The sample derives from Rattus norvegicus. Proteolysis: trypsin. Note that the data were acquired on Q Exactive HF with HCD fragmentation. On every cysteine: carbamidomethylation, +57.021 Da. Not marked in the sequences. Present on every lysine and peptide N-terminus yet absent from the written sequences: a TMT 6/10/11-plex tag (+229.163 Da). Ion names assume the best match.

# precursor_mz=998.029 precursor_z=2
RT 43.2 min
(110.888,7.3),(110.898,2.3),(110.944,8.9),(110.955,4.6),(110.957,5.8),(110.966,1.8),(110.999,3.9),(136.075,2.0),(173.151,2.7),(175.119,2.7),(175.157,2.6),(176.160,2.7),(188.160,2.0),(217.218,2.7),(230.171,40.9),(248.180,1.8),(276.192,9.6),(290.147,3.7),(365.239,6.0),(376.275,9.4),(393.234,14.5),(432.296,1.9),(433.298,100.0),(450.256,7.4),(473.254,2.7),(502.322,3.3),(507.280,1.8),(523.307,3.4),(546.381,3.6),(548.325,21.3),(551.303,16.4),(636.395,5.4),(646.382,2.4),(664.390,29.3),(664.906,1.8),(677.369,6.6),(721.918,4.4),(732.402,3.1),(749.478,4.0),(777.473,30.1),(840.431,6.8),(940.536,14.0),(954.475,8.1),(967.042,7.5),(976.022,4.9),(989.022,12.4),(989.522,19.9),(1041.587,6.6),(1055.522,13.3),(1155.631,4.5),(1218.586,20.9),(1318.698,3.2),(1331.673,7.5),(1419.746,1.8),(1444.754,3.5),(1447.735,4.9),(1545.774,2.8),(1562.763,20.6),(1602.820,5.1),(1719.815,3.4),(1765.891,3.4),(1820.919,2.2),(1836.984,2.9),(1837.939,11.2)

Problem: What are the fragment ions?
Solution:
imm Y	136.075
whole tag	230.171
a(1)	365.239
y(1)	376.275
b(1)	393.234
y(2)	433.298
b(2)	450.256
a(3)	523.307
y(3)	548.325
b(3)	551.303
a(4)	636.395
b(4)-H2O	646.382
b(4)	664.390
y(4)	677.369
a(5)	749.478
b(5)	777.473
y(5)	840.431
b(6)	940.536
y(6)	954.475
parent-H2O²⁺	989.022
parent-NH3²⁺	989.522
b(7)	1041.587
y(7)	1055.522
b(8)	1155.631
y(8)	1218.586
b(9)	1318.698
y(9)	1331.673
a(10)	1419.746
y(10)	1444.754
b(10)	1447.735
b(11)	1562.763
y(12)	1602.820

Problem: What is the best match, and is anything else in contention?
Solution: YGTLIYTNYEN(deam)GK (99%)

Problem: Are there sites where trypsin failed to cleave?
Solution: Count: 0.

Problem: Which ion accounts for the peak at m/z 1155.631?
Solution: The ion observed at m/z 1155.631 is b(8). It represents the first 8 residues (YGTLIYTN), charge 1+.

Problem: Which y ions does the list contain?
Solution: y1, y2, y3, y4, y5, y6, y7, y8, y9, y10 and y12.

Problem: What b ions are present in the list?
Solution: b1, b2, b3, b4, b5, b6, b7, b8, b9, b10 and b11.